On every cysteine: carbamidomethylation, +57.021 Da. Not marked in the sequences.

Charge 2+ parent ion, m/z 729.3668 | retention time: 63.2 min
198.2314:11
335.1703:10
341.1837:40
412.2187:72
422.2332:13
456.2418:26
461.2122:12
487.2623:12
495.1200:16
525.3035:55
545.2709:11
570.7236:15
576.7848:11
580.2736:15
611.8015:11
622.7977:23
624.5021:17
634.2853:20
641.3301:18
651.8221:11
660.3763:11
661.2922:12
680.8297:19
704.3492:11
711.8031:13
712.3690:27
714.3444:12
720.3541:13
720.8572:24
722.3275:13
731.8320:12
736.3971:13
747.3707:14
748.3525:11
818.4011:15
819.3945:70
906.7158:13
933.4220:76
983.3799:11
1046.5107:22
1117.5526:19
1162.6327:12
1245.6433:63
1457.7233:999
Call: PDKAIDALDEAGSR
Match confidence: secure
Calculated monoisotopic mass: 1456.7158 Da | Mass error: +2.2 ppm | Matched intensity: 76% | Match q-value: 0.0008 | Protein match: ATP-dependent Clp protease ATP-binding subunit ClpC (SAMN05444388_105331, A0A1M5PDC3) | Taxon: Flavobacterium johnsoniae | Observed mass: 1456.719 Da | Residues the ladder does not order: D9-R14
Interpreted peaks:
198.2314:11 "unassigned"
335.1703:10 "unassigned"
341.1837:40 "b3"
412.2187:72 "b4"
422.2332:13 "unassigned"
456.2418:26 "unassigned"
461.2122:12 "unassigned"
487.2623:12 "unassigned"
495.1200:16 "unassigned"
525.3035:55 "b5"
545.2709:11 "unassigned"
570.7236:15 "unassigned"
576.7848:11 "unassigned"
580.2736:15 "unassigned"
611.8015:11 "unassigned"
622.7977:23 "unassigned"
624.5021:17 "unassigned"
634.2853:20 "y6"
641.3301:18 "unassigned"
651.8221:11 "unassigned"
660.3763:11 "unassigned"
661.2922:12 "unassigned"
680.8297:19 "y13(2+)"
704.3492:11 "unassigned"
711.8031:13 "unassigned"
712.3690:27 "unassigned"
714.3444:12 "unassigned"
720.3541:13 "precursor-H2O(2+)"
720.8572:24 "precursor-NH3(2+)"
722.3275:13 "unassigned"
731.8320:12 "unassigned"
736.3971:13 "unassigned"
747.3707:14 "y7"
748.3525:11 "unassigned"
818.4011:15 "y8"
819.3945:70 "unassigned"
906.7158:13 "unassigned"
933.4220:76 "y9"
983.3799:11 "unassigned"
1046.5107:22 "y10"
1117.5526:19 "y11"
1162.6327:12 "unassigned"
1245.6433:63 "y12"
1457.7233:999 "precursor"

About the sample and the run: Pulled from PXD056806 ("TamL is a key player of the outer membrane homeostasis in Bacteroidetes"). The sample derives from Flavobacterium johnsoniae. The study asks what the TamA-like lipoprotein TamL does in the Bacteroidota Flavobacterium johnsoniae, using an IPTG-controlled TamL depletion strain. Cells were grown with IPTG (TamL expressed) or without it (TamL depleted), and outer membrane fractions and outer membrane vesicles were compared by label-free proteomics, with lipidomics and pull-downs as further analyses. Cleaved with trypsin. Mass spectrometer: timsTOF Pro.